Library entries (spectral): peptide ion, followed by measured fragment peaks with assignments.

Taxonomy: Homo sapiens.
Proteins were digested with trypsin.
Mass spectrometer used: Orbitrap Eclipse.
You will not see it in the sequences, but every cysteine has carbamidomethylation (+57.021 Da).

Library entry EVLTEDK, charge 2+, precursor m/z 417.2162
83.026	7	?
86.096	43	L/I immonium
101.070	8	?
102.055	9	a1+
110.071	8	?
120.080	18	?
129.066	9	?
129.102	15	y1-H2O+
130.086	15	y1-NH3+
136.075	31	?
142.019	7	?
147.112	41	y1+
158.092	11	?
166.128	7	?
169.060	16	?
173.128	20	?
175.118	30	?
181.096	7	?
181.480	12	?
183.112	76	?
186.087	15	?
187.143	15	internal-LT-CO
197.129	8	internal-LT-H2O
201.123	62	a2+
211.107	10	b2-H2O+
215.140	18	internal-LT
229.117	9	b2+
262.140	44	y2+
294.182	27	?
303.171	6	?
339.168	11	?
345.978	8	?
346.127	9	internal-TED
346.976	25	?
348.870	7	?
356.194	7	?
373.172	27	y3-H2O+
391.184	21	y3+
393.249	11	?
459.210	9	internal-LTED
492.230	100	y4+
504.276	14	?
521.308	9	?
524.332	11	?
587.303	10	y5-H2O+
605.313	63	y5+
615.301	10	?
631.356	14	?
632.336	37	?
649.366	18	?
712.603	7	?
733.382	12	?
Confidence: 95%

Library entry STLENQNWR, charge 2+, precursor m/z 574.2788
86.096	27	L/I immonium
104.053	16	?
110.071	8	?
116.070	9	?
129.102	46	?
131.069	8	?
136.075	52	?
143.081	12	?
147.112	19	?
161.092	14	a2+
171.076	15	b2-H2O+
173.128	9	?
175.090	9	?
175.118	11	y1+
181.485	75	?
187.143	10	?
189.086	32	b2+
198.088	8	?
201.123	11	?
203.085	12	?
215.138	13	?
216.097	20	?
231.123	11	?
233.092	9	?
243.133	15	?
251.102	16	?
253.093	9	?
261.199	8	?
262.140	13	?
275.208	10	?
279.099	11	?
284.160	35	b3-H2O+
314.208	16	?
361.198	12	y2+
365.218	9	?
381.180	9	?
408.138	8	?
422.708	18	?
444.228	8	?
459.141	8	?
475.243	13	y3+
494.286	8	?
500.158	9	?
556.271	8	?
557.257	8	?
564.802	10	?
603.299	24	y4+
607.213	9	?
700.319	9	y5-NH3+
717.343	95	y5+
728.862	11	?
729.414	33	?
740.329	8	?
784.302	18	?
828.379	16	y6-H2O+
829.366	17	y6-NH3+
844.409	33	?
846.386	100	y6+
869.371	11	?
959.470	66	y7+
984.406	10	?
986.502	9	?
988.498	13	?
989.497	17	?
Confidence: 99%

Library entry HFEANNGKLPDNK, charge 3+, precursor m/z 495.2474
110.071	48	H immonium
129.102	100	y1-H2O+
130.086	10	y1-NH3+
136.075	9	?
147.112	20	y1+
173.129	10	?
181.483	39	?
186.123	7	internal-GK
209.092	9	?
226.118	12	?
244.129	17	y2-NH3+
257.139	28	a2+
261.155	62	y2+
268.958	20	?
269.957	30	?
270.955	13	?
283.140	7	?
285.134	39	b2+
386.692	9	?
395.210	33	?
396.164	9	b3-H2O+
414.179	17	b3+
432.689	19	?
438.199	9	?
438.724	33	?
441.201	19	b8-NH3++
456.207	9	y4-NH3+
473.235	66	y4+
477.252	7	?
485.212	15	b4+
486.264	18	?
486.752	8	?
489.575	19	precursor-NH3+++
492.259	8	?
497.254	15	b9-H2O++
505.236	7	?
506.255	30	b9++
532.271	12	?
569.300	8	y5-NH3+
575.243	7	?
586.320	35	y5+
591.305	8	y11-H2O++
599.259	25	b5+
612.295	11	b11++
661.315	46	?
669.812	8	?
673.839	12	y12++
685.291	8	?
707.306	8	?
713.300	10	b6+
747.366	27	?
753.299	13	b7-NH3+
770.324	24	b7+
771.439	14	y7+
787.350	8	?
789.411	21	?
818.393	8	?
860.455	17	?
861.442	11	?
874.451	9	?
876.445	21	?
881.398	10	b8-NH3+
898.417	11	b8+
1293.393	8	?
Confidence: 99%

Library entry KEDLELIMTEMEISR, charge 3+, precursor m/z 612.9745
120.080	21	?
129.102	7	?
136.075	10	?
148.622	10	?
148.657	24	?
148.665	76	?
148.675	100	?
148.697	60	?
148.706	13	?
148.723	12	?
148.733	11	?
173.128	8	?
175.118	6	y1+
175.356	6	?
181.508	51	?
207.081	7	?
207.108	7	?
227.174	6	?
228.135	15	?
233.164	7	?
243.134	8	?
313.179	6	?
357.066	9	?
357.251	8	?
375.235	11	y3+
403.428	8	?
504.283	20	y4+
615.307	11	b5+
635.317	30	y5+
674.811	7	?
728.383	34	b6+
729.399	7	?
763.446	8	?
764.365	24	y6+
784.402	9	?
841.471	32	b7+
865.408	41	y7+
913.445	13	?
972.509	9	b8+
996.443	29	y8+
997.460	17	?
998.563	14	?
1109.551	9	y9+
Confidence: 99%